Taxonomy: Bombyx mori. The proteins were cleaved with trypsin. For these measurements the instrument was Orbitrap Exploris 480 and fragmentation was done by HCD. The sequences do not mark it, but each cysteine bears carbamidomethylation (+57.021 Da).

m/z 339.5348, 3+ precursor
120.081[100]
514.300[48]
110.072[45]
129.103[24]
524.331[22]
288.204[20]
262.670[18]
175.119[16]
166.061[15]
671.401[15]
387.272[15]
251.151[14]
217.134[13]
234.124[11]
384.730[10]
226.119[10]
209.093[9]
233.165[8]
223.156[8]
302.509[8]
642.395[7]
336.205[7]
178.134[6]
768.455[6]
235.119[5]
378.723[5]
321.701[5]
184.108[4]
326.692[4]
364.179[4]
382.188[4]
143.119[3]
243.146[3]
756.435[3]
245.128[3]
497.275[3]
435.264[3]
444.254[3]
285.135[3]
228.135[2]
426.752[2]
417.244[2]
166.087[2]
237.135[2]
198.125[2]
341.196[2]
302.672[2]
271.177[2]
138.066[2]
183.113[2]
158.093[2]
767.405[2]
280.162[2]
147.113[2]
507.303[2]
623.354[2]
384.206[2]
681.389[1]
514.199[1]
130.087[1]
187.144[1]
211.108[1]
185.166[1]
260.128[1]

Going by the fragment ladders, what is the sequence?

The precursor's neutral mass is 1015.583 Da, given m/z 339.5348 and charge 3+.

Reading the y ions from the C-terminus, with water plus a proton (19.018) as the start:
y1 175.119: +156.101 = R
y2 288.204: +113.085 = L/I
y3 417.244: +129.040 = E
y4 514.300: +97.056 = P
y5 642.395: +128.095 = K
y6 756.435: +114.040 = N
Spacing between the final y ion and MH+: 260.15 = a gap that may be F + L/I (this step gives no order)

Result: [260.15 Da]NKPELR, incomplete where a mass is shown. L stands for leucine or isoleucine, which have the same mass.

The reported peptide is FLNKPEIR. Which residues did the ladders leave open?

260.15 Da is FL, whose residues add up to 260.152.
Its calculated mass is 1015.581 Da, and the precursor gives 1015.583.

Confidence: secure, 99%
Fragment assignments: 120.08 Imm-F, 158.09 y1-NH3+, 175.12 y1+, 228.14 internal LN, 233.17 a2+, 243.15 internal NK, 271.18 y2-NH3+, 288.20 y2+, 321.70 y5++, 378.72 y6++, 417.24 y3+, 426.75 y7-NH3++, 435.26 y7++, 497.28 y4-NH3+, 514.30 y4+, 642.40 y5+, 756.44 y6+
Likely co-fragmented peptide: LHPFHVIR, 3+, precursor 340.20. Ions: 251.15 b2+, 387.27 y3+, 524.33 y4+, 671.40 y5+, 768.46 y6+